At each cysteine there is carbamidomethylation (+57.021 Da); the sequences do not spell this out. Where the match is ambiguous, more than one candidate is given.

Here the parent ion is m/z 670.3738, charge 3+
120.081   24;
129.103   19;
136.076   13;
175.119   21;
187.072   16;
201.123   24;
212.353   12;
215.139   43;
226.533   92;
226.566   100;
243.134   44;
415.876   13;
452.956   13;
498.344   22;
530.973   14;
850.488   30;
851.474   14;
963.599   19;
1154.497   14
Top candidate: IELGEIDLYLSQHPLIR, probability 90%
Mods: none
Elemental formula: C92H149N23O27
Calculated monoisotopic mass: 2008.0993 Da
Error: +0.1 ppm
Share of listed intensity explained: 32%
What each peak is: 175.119 y(1)+ | 498.344 y(4)+ | 850.488 y(7)+ | 243.134 b(2)+ | 215.139 a(2)+ | 136.076 immonium Y

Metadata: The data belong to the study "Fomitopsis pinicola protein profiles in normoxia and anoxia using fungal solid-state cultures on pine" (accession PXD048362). The sample originates from Fomitopsis pinicola. Enzymatic digestion was performed using trypsin. The peptides were measured on Orbitrap Exploris 480.